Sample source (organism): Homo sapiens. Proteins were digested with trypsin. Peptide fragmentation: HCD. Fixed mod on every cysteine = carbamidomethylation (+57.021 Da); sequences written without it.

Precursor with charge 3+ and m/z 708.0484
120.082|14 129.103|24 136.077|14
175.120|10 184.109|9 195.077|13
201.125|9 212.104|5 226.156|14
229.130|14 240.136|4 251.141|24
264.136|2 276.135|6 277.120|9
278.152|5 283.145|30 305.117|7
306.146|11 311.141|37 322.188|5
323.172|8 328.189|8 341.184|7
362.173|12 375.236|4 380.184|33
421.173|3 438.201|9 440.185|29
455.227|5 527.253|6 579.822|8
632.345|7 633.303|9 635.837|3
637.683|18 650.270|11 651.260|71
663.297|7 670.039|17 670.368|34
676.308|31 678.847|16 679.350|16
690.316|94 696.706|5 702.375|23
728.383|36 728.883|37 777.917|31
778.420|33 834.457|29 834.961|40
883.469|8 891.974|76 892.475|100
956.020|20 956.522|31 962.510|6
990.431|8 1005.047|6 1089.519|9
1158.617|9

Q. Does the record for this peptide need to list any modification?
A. Nope.

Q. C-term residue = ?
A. The residue is arginine (R).

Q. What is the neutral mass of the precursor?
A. Computed: 2121.123 Da. Method: (m/z − 1.00728) × 3.

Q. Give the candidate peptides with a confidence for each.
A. NPKDLVVSYYQFHRSLR (0.99)

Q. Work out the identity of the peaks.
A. 120.082 Imm-F; 136.077 Imm-Y; 175.120 y1; 184.109 a2; 195.077 b2-NH3; 212.104 b2; 322.188 b3-H2O; 323.172 b3-NH3; 328.189 internal-DLV; 341.184 internal-PKD; 375.236 y3; 438.201 b4-NH3; 455.227 b4; 637.683 y15+++; 678.847 y10++; 679.350 y10++ isotope; 702.375 parent-NH3+++; 728.383 y11++; 728.883 y11++ isotope; 777.917 y12++; 778.420 y12++ isotope; 834.457 y13++; 834.961 y13++ isotope; 891.974 y14++; 892.475 y14++ isotope; 956.020 y15++; 956.522 y15++ isotope